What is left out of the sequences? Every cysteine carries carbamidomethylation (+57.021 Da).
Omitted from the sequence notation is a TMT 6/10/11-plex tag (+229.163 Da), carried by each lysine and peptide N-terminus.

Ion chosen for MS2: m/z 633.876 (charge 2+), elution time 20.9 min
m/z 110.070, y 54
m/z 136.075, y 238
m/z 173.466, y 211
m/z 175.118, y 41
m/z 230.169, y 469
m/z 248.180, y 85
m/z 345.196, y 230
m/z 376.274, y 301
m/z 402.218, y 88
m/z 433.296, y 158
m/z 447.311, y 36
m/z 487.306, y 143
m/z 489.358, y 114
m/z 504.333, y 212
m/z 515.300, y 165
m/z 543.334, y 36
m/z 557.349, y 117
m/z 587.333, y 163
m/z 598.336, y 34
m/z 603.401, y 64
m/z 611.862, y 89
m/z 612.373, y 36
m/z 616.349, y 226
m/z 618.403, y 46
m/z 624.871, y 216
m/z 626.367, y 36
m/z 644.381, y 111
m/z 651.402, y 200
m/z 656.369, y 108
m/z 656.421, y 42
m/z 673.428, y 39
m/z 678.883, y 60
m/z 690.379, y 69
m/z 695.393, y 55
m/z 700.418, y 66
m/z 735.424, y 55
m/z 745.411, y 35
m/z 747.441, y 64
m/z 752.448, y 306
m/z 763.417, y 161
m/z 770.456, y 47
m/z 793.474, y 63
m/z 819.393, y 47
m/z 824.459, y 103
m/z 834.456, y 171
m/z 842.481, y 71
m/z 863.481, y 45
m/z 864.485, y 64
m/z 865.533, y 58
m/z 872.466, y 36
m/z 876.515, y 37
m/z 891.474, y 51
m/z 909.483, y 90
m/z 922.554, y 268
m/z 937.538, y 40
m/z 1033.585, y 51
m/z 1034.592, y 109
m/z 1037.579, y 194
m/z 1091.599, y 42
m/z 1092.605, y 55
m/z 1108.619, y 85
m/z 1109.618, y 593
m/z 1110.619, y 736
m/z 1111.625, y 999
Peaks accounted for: 230.169: intact tag, 752.448: y5, 376.274: y1, 922.554: y7, 345.196: b1, 616.349: b4, 624.871: precursor-H2O 2+, 504.333: y3, 651.402: y4, 834.456: b6, 515.300: b3, 763.417: b5, 433.296: y2, 487.306: a3, 402.218: b2, 865.533: y6, 735.424: y5-NH3, 891.474: b7, 863.481: a7, 745.411: b5-H2O, 598.336: b4-H2O
Leading candidate: DGLTFAGK (confidence 0.99)
Molecular formula: C52[13C]8H97N11[15N]2O16
Monoisotopic mass: 1265.7385 Da
Explained intensity: 40%
Bond coverage: 7 of 7
Neutral mass: 1265.737 Da

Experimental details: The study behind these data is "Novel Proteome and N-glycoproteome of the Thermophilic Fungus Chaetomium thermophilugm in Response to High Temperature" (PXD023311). Species of origin: Thermochaetoides thermophila. Sample details: strain: CGMCC 3.17990; material: mycelium; medium: CCM medium; time: 3 days growth; temperature: 30, 50 and 55 °C mixed in one TMT set; fraction: 8. Proteins were digested with trypsin. MS instrument: Q Exactive Plus | fragmentation: HCD.